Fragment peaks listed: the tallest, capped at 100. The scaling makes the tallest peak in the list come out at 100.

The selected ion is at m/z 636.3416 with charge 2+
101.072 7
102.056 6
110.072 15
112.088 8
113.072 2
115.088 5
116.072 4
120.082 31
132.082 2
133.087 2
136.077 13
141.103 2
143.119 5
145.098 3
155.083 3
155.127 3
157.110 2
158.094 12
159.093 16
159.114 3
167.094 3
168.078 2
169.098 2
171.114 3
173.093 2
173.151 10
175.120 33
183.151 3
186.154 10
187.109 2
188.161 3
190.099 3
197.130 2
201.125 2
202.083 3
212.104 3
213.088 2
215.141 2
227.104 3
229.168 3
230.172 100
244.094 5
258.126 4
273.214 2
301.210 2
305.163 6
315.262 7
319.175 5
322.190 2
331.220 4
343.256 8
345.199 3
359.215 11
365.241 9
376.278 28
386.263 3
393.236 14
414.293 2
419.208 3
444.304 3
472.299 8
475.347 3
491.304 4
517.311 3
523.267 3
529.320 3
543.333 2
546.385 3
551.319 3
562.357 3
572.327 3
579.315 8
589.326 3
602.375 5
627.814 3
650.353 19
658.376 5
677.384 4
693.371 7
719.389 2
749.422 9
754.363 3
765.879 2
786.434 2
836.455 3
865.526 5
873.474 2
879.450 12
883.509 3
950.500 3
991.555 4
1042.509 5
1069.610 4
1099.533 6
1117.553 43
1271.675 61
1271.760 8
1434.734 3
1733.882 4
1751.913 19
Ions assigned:
- 175.120: y_1 +R
- 322.190: y_2 +F
- 523.267: y_4 +SN
- 693.371: y_6 +AV
- 879.450: y_7 +W
- 393.236: b_1 +[TMT6plex]-Y
- 579.315: b_2 +W
- 650.353: b_3 +A
- 749.422: b_4 +V
- 836.455: b_5 +S
- 950.500: b_6 +N
- 157.110: y_1-H2O
- 158.094: y_1-NH3
- 305.163: y_2-NH3
- 419.208: y_3-NH3
- 365.241: a_1
- 551.319: a_2
- 1271.675: prec
- 112.088: Imm-R-NH3
- 120.082: Imm-F
- 136.077: Imm-Y
- 159.093: Imm-W
- 230.172: whole tag
Best match: [TMT6plex]-YWAVSNFR
ID confidence: confident, 99%
Other possibilities: nothing close
Modifications: a TMT 6/10/11-plex tag on the N-terminus | Calculated monoisotopic mass: 1270.6661 Da | Precursor mass error: +2.0 ppm | Explained intensity: 50% | Protein: Aldo/keto reductase (H16_B2508, Q0JY84) | Position in protein: 150-157 | Species: Cupriavidus necator | Order taken from the database: none

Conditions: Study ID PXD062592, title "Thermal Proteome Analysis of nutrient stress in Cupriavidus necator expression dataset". Source species: Cupriavidus necator H16. Sample details: strain: H16; material: cells. Digestion was done with trypsin. Instrument for these spectra: Q Exactive. Where isotope peaks gave a fragment's charge, it was converted to its singly charged m/z.